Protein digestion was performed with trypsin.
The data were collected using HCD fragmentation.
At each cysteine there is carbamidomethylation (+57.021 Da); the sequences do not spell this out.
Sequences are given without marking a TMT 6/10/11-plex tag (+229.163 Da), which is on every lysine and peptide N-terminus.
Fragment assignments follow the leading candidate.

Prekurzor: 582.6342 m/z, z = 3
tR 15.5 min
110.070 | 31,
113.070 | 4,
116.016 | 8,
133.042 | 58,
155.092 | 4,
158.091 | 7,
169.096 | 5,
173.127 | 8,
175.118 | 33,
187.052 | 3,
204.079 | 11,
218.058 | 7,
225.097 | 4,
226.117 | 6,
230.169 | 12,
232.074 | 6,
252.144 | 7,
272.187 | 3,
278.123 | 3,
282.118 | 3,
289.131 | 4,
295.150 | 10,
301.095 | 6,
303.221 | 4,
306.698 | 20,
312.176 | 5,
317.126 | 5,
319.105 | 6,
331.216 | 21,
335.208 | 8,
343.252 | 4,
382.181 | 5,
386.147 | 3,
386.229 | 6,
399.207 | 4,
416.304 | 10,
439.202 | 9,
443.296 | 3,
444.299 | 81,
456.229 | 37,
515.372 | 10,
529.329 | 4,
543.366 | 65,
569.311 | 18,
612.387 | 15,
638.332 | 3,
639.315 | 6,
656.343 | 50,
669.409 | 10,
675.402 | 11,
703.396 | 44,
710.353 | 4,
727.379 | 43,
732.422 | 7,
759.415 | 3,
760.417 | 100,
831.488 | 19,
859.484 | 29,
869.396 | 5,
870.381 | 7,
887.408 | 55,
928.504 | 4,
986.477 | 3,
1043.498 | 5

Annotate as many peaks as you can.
[(760.417, "b5+"), (444.299, "b2+"), (543.366, "b3+"), (133.042, "C(cam) immonium"), (887.408, "y8+"), (656.343, "y6+"), (703.396, "b4+"), (727.379, "y7+"), (456.229, "y4+"), (175.118, "y1+"), (110.070, "H immonium"), (859.484, "b6+"), (331.216, "b1+"), (831.488, "a6+"), (569.311, "y5+"), (230.169, "tag ion"), (204.079, "int(CA-CO)"), (675.402, "a4+"), (416.304, "a2+"), (295.150, "y2-NH3+"), (515.372, "a3+"), (439.202, "y4-NH3+"), (870.381, "y8-NH3+"), (732.422, "a5+"), (158.091, "y1-NH3+"), (218.058, "int(CG)"), (301.095, "int(CAS-H2O)"), (319.105, "int(CAS)"), (639.315, "y6-NH3+"), (232.074, "int(CA)"), (317.126, "int(VCG)"), (312.176, "y2+"), (382.181, "y3-NH3+"), (1043.498, "y10+"), (869.396, "y8-H2O+"), (225.097, "int(SH)"), (710.353, "y7-NH3+"), (399.207, "y3+"), (303.221, "a1+"), (986.477, "y9+"), (638.332, "y6-H2O+"), (282.118, "int(GSH)")]

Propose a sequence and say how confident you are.
TLVCGVCASLGSHR (very high, 99%)

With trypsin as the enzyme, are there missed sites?
None were missed.